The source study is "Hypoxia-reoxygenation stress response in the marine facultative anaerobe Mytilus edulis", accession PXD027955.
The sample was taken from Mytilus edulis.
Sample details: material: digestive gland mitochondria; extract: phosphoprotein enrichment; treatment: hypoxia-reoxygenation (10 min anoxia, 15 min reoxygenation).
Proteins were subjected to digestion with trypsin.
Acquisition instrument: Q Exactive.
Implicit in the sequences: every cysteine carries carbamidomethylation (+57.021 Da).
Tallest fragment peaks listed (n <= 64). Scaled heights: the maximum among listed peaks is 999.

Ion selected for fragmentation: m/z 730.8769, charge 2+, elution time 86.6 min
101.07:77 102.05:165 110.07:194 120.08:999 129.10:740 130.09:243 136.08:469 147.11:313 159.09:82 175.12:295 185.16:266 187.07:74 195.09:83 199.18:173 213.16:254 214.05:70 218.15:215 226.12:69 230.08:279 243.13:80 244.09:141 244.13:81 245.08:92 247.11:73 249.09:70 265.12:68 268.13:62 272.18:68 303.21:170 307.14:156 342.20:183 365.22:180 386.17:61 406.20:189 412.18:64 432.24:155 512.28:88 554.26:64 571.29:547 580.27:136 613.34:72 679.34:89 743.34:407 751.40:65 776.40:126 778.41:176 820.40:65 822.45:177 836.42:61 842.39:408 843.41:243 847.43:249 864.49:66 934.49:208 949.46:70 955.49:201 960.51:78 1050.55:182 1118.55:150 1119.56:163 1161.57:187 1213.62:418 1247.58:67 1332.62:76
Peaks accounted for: 147.11 y1 | 218.15 y2 | 365.22 y3 | 512.28 y4 | 613.34 y5 | 776.40 y6 | 847.43 y7 | 960.51 y8 | 1332.62 y11 | 244.13 b2 | 949.46 b8 | 129.10 y1-H2O | 130.09 y1-NH3 | 226.12 b2-H2O | 412.18 int(YTF) | 101.07 imm. Q | 102.05 imm. E | 120.08 imm. F | 136.08 imm. Y
Peptide matches:
* KDEQIAYTFFAK, 0.99
Monoisotopic mass: 1459.7347 Da | Precursor error: +3.1 ppm | Share of listed intensity explained: 37% | Protein: VAV (MEDL_67046, A0A8S3VDH0) | Species: Mytilus edulis | Order taken from the database: E3-Q4